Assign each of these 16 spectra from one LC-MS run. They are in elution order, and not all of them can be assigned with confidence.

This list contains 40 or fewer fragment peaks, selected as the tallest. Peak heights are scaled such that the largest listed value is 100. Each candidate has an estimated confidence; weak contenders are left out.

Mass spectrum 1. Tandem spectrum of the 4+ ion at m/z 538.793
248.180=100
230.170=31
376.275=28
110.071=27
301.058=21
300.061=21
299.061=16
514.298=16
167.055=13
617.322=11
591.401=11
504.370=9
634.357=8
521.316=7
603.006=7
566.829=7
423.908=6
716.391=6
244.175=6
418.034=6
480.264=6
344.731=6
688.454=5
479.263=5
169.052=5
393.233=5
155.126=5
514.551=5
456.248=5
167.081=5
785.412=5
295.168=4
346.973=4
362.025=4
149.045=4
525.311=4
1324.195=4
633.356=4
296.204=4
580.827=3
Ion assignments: 376.28 y1, 393.23 b1, 480.26 b2, 617.32 b3, 716.39 b4, 785.41 b5-18, 514.30 parent-98(4+), 110.07 imm. H, 230.17 intact tag, 514.55 parent-98(4+) iso1
Candidate: [+229.1629]-YSHVSQHS[+79.9663]PSK[+229.1629]K[+229.1629] (0.55) / [+229.1629]-YSHVS[+79.9663]QHSPSK[+229.1629]K[+229.1629] (0.15) / [+229.1629]-YSHVSQHSPS[+79.9663]K[+229.1629]K[+229.1629] (0.15)
The fragments leave the site open.

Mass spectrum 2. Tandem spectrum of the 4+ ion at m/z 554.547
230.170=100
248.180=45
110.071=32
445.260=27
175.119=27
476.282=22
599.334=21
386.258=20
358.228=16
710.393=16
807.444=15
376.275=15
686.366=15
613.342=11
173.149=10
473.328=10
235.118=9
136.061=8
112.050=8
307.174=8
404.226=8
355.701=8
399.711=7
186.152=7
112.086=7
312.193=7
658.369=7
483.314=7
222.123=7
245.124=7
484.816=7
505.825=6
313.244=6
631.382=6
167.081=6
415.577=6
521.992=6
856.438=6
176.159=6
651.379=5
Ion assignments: 175.12 y1, 476.28 y4, 613.34 y5, 307.17 y5(2+), 710.39 y6, 355.70 y6(2+), 807.44 y7, 404.23 y7(2+), 631.38 y9(2+), 358.23 b1, 445.26 b2, 599.33 b4, 686.37 b5, 245.12 y2-17, 856.44 b7-98, 658.37 a5, 235.12 int(PH), 110.07 imm. H, 112.09 imm. R-17, 230.17 intact tag
Candidate: [+229.1629]-QSPGSTS[+79.9663]PK[+229.1629]PPHTLSR (0.85) / [+229.1629]-QSPGST[+79.9663]SPK[+229.1629]PPHTLSR (0.10)
The fragments leave the site open.
Modifications: a TMT 6/10/11-plex tag on the N-terminus, phosphorylation on S7 and a TMT 6/10/11-plex tag on K9; Formula: C87[13C]8H158N25[15N]2O31P; Intensity explained: 65%

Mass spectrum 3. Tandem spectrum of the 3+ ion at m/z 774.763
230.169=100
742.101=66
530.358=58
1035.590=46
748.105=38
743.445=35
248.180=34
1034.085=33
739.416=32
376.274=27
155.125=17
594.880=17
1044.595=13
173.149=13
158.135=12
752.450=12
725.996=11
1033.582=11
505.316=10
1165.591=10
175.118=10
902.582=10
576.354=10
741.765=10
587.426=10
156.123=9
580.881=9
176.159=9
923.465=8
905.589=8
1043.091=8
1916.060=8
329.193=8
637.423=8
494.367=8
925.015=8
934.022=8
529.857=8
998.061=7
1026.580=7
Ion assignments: 376.27 y1, 505.32 y2, 576.35 y3, 739.42 y4, 587.43 b1, 530.36 b3(2+), 594.88 b4(2+), 923.47 y6-98, 1165.59 y8-98, 743.45 b7-98(2+), 925.02 b10-98(2+), 742.10 parent-98(3+), 230.17 intact tag
Candidate: [+229.1629]-K[+229.1629]K[+229.1629]DELS[+79.9663]DYAEK[+229.1629] (0.99)
Modifications: a TMT 6/10/11-plex tag on the N-terminus, a TMT 6/10/11-plex tag on K1, a TMT 6/10/11-plex tag on K2, phosphorylation on S6 and a TMT 6/10/11-plex tag on K11; Formula: C89[13C]16H173N18[15N]4O33P; Intensity explained: 51%

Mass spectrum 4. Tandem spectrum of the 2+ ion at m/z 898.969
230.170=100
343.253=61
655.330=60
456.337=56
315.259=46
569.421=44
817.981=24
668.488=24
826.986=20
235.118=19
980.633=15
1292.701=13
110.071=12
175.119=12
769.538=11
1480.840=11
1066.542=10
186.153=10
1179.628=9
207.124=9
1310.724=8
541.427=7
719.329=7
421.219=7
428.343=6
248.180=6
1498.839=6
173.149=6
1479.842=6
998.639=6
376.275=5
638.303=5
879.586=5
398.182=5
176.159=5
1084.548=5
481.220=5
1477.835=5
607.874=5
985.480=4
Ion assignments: 175.12 y1, 719.33 y5, 343.25 b1, 456.34 b2, 569.42 b3, 668.49 b4, 769.54 b5, 421.22 y3-64, 655.33 y5-64, 879.59 b6-18, 980.63 b7-98, 607.87 b9-98(2+), 315.26 a1, 428.34 a2, 541.43 a3, 207.12 int(PH-28), 235.12 int(PH), 398.18 int(PHY), 110.07 imm. H, 230.17 intact tag
Candidate: [+229.1629]-ILIVTQT[+79.9663]PHYM[+15.9949]R (0.95)
Modifications: a TMT 6/10/11-plex tag on the N-terminus, phosphorylation on T7 and oxidation on M11; Formula: C75[13C]4H131N19[15N]O23PS; Intensity explained: 75%

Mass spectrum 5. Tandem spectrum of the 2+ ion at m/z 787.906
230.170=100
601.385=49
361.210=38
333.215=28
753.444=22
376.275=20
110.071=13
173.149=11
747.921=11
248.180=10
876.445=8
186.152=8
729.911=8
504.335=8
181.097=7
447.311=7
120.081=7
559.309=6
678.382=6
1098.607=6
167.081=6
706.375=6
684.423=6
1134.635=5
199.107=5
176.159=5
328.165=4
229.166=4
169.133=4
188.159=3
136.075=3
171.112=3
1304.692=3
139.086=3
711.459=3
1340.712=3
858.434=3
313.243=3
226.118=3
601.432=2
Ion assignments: 376.28 y1, 447.31 y2, 504.34 y3, 601.39 y4, 361.21 b1, 559.31 b3, 706.38 b4, 684.42 y5-98, 876.45 b6-98, 333.22 a1, 678.38 a4, 171.11 int(PT-28), 181.10 int(PT-18), 199.11 int(PT), 226.12 int(PGA), 120.08 imm. F, 230.17 intact tag
Candidate: [+229.1629]-MPTFST[+79.9663]PGAK[+229.1629] (0.90) / [+229.1629]-MPTFS[+79.9663]TPGAK[+229.1629] (0.05)
The fragments leave the site open.
Modifications: a TMT 6/10/11-plex tag on the N-terminus, phosphorylation on T6 and a TMT 6/10/11-plex tag on K10; Formula: C62[13C]8H114N13[15N]2O21PS; Intensity explained: 68%

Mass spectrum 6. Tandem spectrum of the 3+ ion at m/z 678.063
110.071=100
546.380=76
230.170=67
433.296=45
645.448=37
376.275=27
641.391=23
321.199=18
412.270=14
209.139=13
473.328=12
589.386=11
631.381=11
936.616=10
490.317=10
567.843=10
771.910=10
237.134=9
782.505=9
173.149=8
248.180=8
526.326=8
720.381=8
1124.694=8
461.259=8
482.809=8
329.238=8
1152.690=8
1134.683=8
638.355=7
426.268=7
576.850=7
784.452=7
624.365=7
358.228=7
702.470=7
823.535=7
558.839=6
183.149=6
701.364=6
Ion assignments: 376.28 y1, 433.30 y2, 546.38 y3, 645.45 y4, 782.51 y5, 641.39 b4-98, 321.20 b4-98(2+), 426.27 b6-98(2+), 482.81 b7-98(2+), 526.33 b8-98(2+), 1152.69 b9-98, 576.85 b9-98(2+), 209.14 int(HV-28), 237.13 int(HV), 110.07 imm. H, 230.17 intact tag
Candidate: [+229.1629]-RSVS[+79.9663]PLLSTHVLGK[+229.1629] (0.85) / [+229.1629]-RS[+79.9663]VSPLLSTHVLGK[+229.1629] (0.15)
The fragments leave the site open.
Modifications: a TMT 6/10/11-plex tag on the N-terminus, phosphorylation on S4 and a TMT 6/10/11-plex tag on K14; Formula: C82[13C]8H157N22[15N]2O26P; Intensity explained: 69%

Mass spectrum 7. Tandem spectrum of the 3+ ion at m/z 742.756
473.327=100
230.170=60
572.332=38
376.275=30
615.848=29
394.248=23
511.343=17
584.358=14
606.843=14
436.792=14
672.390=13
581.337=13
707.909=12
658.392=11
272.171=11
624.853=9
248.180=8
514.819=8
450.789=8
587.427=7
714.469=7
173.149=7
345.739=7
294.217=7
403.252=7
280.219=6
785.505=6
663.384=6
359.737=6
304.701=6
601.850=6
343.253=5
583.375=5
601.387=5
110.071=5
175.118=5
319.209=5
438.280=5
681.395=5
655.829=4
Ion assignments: 376.28 y1, 473.33 y2, 601.39 y3, 714.47 y4, 785.51 y5, 587.43 b1, 294.22 b1(2+), 359.74 b2(2+), 583.38 y3-18, 584.36 y3-17, 394.25 b3-98(2+), 450.79 b4-98(2+), 514.82 b5-98(2+), 572.33 b6-98(2+), 615.85 b7-98(2+), 655.83 b7-18(2+), 672.39 b8-98(2+), 707.91 b9-98(2+), 230.17 intact tag
Candidate: [+229.1629]-K[+229.1629]MS[+79.9663]IQDSLALQPK[+229.1629] (0.98)
Modifications: a TMT 6/10/11-plex tag on the N-terminus, a TMT 6/10/11-plex tag on K1, phosphorylation on S3 and a TMT 6/10/11-plex tag on K13; Formula: C87[13C]12H172N20[15N]3O29PS; Intensity explained: 69%

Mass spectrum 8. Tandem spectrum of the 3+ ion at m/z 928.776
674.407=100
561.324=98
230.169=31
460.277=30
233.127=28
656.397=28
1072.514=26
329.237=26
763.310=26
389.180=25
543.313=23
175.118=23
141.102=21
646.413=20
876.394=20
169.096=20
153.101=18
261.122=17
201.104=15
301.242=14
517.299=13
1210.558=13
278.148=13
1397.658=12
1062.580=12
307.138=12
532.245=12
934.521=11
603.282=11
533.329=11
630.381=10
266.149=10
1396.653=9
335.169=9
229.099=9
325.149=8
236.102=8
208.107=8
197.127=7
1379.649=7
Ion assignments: 175.12 y1, 532.25 y5, 603.28 y6, 763.31 y7, 876.39 y8, 1072.51 y10, 329.24 b1, 460.28 b2, 561.32 b3, 674.41 b4, 934.52 b6, 1062.58 b7, 1396.65 y14-98, 543.31 b3-18, 656.40 b4-18, 301.24 a1, 533.33 a3, 646.41 a4, 141.10 int(PA-28), 169.10 int(PA), 197.13 int(PV), 201.10 int(PM-28), 229.10 int(PM), 233.13 int(PY-28), 261.12 int(PY), 389.18 int(PYQ), 230.17 intact tag, 1397.66 y14-98 iso1
Candidate: [+229.1629]-VMTIPYQPMPASS[+79.9663]PVIC[+57.0215]AGGQDR (0.85) / [+229.1629]-VMTIPYQPMPAS[+79.9663]SPVIC[+57.0215]AGGQDR (0.15)
The fragments leave the site open.
Modifications: a TMT 6/10/11-plex tag on the N-terminus, phosphorylation on S13 and carbamidomethylation on C17; Formula: C114[13C]4H192N30[15N]O38PS3; Intensity explained: 84%

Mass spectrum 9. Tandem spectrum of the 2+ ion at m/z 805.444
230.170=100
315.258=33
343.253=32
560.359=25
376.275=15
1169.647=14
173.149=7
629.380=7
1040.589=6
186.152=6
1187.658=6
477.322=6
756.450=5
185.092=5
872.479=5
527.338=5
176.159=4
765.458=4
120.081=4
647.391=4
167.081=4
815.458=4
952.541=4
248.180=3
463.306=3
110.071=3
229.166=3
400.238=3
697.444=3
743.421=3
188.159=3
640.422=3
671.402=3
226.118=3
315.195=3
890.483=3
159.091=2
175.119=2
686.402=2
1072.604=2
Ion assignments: 376.28 y1, 463.31 y2, 560.36 y3, 343.25 b1, 527.34 b3, 640.42 b4, 697.44 b5, 629.38 y4-98, 815.46 y5-98, 872.48 y6-98, 1072.60 y8-98, 1169.65 y9-98, 952.54 b7-98, 315.26 a1, 756.45 parent-98(2+), 167.08 int(PS-18), 185.09 int(PS), 159.09 imm. W, 230.17 intact tag
Candidate: [+229.1629]-IPSLGWS[+79.9663]PSK[+229.1629] (0.99)
Modifications: a TMT 6/10/11-plex tag on the N-terminus, phosphorylation on S7 and a TMT 6/10/11-plex tag on K10; Formula: C66[13C]8H119N14[15N]2O21P; Intensity explained: 77%

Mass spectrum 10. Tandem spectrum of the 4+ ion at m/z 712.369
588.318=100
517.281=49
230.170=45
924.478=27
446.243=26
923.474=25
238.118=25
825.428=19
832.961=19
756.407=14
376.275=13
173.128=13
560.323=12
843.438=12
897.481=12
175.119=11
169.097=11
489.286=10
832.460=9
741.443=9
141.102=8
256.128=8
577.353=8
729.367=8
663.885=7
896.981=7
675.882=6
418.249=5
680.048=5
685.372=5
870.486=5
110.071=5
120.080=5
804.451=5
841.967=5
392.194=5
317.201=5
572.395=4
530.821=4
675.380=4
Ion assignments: 175.12 y1, 729.37 y5, 923.47 y7, 317.20 b1, 446.24 b2, 517.28 b3, 588.32 b4, 685.37 b5, 756.41 b6, 843.44 b7, 675.38 y9-98(2+), 832.46 y13-98(2+), 896.98 y14-98(2+), 825.43 b7-18, 870.49 b14-17(2+), 418.25 a2, 489.29 a3, 560.32 a4, 141.10 int(AP-28), 169.10 int(AP), 238.12 int(PAS-18), 256.13 int(PAS), 392.19 int(PFF), 120.08 imm. F, 230.17 intact tag, 675.88 y9-98(2+) iso1, 832.96 y13-98(2+) iso1, 897.48 y14-98(2+) iso1, 924.48 y7 iso1
Candidate: [+229.1629]-SEAAPASLEGGSLK[+229.1629]S[+79.9663]PPPFFYR (0.95)
Modifications: a TMT 6/10/11-plex tag on the N-terminus, a TMT 6/10/11-plex tag on K14 and phosphorylation on S15; Formula: C122[13C]8H199N28[15N]2O39P; Intensity explained: 86%

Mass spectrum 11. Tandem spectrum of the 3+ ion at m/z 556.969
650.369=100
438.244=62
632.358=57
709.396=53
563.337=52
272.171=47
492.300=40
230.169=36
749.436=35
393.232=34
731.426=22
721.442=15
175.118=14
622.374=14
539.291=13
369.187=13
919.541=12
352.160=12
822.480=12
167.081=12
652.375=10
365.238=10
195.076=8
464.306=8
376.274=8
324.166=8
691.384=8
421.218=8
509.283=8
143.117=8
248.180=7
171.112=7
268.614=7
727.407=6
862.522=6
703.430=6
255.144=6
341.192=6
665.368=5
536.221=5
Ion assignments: 175.12 y1, 272.17 y2, 536.22 y4, 268.61 y4(2+), 393.23 b1, 492.30 b2, 563.34 b3, 650.37 b4, 749.44 b5, 862.52 b6, 919.54 b7, 255.14 y2-17, 341.19 y3-98, 438.24 y4-98, 539.29 y5-98, 652.38 y6-98, 709.40 y7-98, 822.48 y8-98, 632.36 b4-18, 731.43 b5-18, 365.24 a1, 464.31 a2, 622.37 a4, 721.44 a5, 143.12 int(VA-28), 171.11 int(VA), 230.17 intact tag
Candidate: [+229.1629]-YVASVLGLTPS[+79.9663]PR (0.99)
Modifications: a TMT 6/10/11-plex tag on the N-terminus and phosphorylation on S11; Formula: C70[13C]4H123N17[15N]O23P; Intensity explained: 86%

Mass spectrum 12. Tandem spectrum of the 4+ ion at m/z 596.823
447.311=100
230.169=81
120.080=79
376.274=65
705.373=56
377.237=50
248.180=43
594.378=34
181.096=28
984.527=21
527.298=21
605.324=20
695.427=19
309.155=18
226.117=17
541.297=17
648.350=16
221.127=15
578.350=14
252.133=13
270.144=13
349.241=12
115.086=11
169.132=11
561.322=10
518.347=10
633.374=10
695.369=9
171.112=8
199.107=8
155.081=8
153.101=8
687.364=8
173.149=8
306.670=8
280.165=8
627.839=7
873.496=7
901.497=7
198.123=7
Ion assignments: 376.27 y1, 447.31 y2, 594.38 y3, 695.43 y4, 377.24 b1, 561.32 b3, 648.35 b4, 705.37 b5, 901.50 b7, 687.36 b5-18, 984.53 b8-98, 349.24 a1, 873.50 a7, 155.08 int(GP), 171.11 int(PT-28), 181.10 int(PT-18), 198.12 int(PQ-28), 199.11 int(PT), 226.12 int(PQ), 252.13 int(PTA-18), 270.14 int(PTA), 120.08 imm. F, 230.17 intact tag
Candidate: [+229.1629]-FPSSGPVT[+79.9663]PQPTALTFAK[+229.1629] (0.98)
Modifications: a TMT 6/10/11-plex tag on the N-terminus, phosphorylation on T8 and a TMT 6/10/11-plex tag on K18; Formula: C102[13C]8H173N22[15N]2O32P; Intensity explained: 74%

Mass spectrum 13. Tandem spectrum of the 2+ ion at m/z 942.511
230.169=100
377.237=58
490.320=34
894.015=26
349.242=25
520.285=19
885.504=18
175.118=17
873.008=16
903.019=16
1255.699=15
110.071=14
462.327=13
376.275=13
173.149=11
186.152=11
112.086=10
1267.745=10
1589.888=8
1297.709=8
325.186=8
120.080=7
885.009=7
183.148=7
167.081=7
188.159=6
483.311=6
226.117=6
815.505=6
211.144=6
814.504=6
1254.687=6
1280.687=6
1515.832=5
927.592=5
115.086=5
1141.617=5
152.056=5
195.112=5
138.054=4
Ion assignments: 175.12 y1, 520.29 y4, 377.24 b1, 490.32 b2, 814.50 b5, 349.24 a1, 462.33 a2, 325.19 int(PLN), 112.09 imm. R-17, 120.08 imm. F, 230.17 intact tag, 815.51 b5 iso1
Candidate: [+229.1629]-FLPLNIRNS[+79.9663]PFTR (0.98)
Modifications: a TMT 6/10/11-plex tag on the N-terminus and phosphorylation on S9; Formula: C81[13C]4H136N22[15N]O23P; Intensity explained: 54%

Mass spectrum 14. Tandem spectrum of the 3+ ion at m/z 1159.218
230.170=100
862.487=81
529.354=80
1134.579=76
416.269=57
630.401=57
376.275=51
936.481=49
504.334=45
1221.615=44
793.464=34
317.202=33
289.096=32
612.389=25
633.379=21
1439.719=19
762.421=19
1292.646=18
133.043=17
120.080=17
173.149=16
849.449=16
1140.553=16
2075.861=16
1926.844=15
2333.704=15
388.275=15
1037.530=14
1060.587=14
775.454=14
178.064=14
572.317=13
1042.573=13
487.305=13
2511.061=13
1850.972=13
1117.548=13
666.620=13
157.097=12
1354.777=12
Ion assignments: 376.28 y1, 504.33 y2, 633.38 y3, 762.42 y4, 849.45 y5, 936.48 y6, 1037.53 y7, 1134.58 y8, 1221.62 y9, 1292.65 y10, 1439.72 y11, 317.20 b1, 416.27 b2, 529.35 b3, 630.40 b4, 793.46 b5, 487.31 y2-17, 1117.55 y8-17, 612.39 b4-18, 775.45 b5-18, 862.49 b6-98, 1060.59 b8-98, 1140.55 b8-18, 388.28 a2, 289.10 int(C[+57.0215]Q), 120.08 imm. F, 133.04 imm. C(cam), 230.17 intact tag
Candidate: [+229.1629]-SVITYS[+79.9663]PTTGTC[+57.0215]QMSLFASPTSSEEQK[+229.1629] (0.98)
Modifications: a TMT 6/10/11-plex tag on the N-terminus, phosphorylation on S6, carbamidomethylation on C12 and a TMT 6/10/11-plex tag on K27; Formula: C140[13C]8H238N33[15N]2O54PS2; Intensity explained: 86%

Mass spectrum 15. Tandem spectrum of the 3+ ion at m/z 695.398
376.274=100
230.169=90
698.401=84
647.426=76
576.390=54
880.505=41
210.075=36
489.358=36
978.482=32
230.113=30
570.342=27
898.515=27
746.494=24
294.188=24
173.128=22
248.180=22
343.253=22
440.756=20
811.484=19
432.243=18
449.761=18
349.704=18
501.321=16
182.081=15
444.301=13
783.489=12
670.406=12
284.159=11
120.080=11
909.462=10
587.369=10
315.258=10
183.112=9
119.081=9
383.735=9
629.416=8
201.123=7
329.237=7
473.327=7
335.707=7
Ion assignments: 376.27 y1, 489.36 y2, 576.39 y3, 647.43 y4, 746.49 y5, 343.25 b1, 444.30 b2, 501.32 b3, 909.46 b6, 629.42 y4-18, 570.34 b4-98, 698.40 b5-98, 811.48 b6-98, 898.52 b7-98, 978.48 b7-18, 315.26 a1, 473.33 a3, 173.13 int(LS-28), 183.11 int(LS-18), 201.12 int(LS), 230.11 int(TQ), 230.17 intact tag
Candidate: [+229.1629]-LTGS[+79.9663]QLSITQVASIK[+229.1629] (0.99)
Modifications: a TMT 6/10/11-plex tag on the N-terminus, phosphorylation on S4 and a TMT 6/10/11-plex tag on K15; Formula: C83[13C]8H161N20[15N]2O30P; Intensity explained: 71%

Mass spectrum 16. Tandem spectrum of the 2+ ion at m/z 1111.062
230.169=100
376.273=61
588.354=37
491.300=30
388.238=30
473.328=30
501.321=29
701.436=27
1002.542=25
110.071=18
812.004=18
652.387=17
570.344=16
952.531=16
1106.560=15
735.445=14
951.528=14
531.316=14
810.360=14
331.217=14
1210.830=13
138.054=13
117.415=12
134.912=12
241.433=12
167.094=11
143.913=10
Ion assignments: 376.27 y1, 491.30 y2, 951.53 y6, 331.22 b1, 388.24 b2, 501.32 b3, 588.35 b4, 701.44 b5, 1002.54 b7, 570.34 b4-18, 473.33 a3, 230.17 intact tag, 952.53 y6 iso1
Candidate: [+229.1629]-TGLSLWDTS[+79.9663]PSYIDK[+229.1629] (0.85) / [+229.1629]-TGLSLWDT[+79.9663]SPSYIDK[+229.1629] (0.15)
The fragments leave the site open.
Modifications: a TMT 6/10/11-plex tag on the N-terminus, phosphorylation on S9 and a TMT 6/10/11-plex tag on K15; Formula: C92[13C]8H156N19[15N]2O33P; Intensity explained: 69%

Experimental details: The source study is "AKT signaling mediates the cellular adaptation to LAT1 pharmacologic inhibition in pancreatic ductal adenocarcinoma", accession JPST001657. The analysed material came from Homo sapiens. The enzyme used for digestion was trypsin. The experiment used Q Exactive as its mass spectrometer.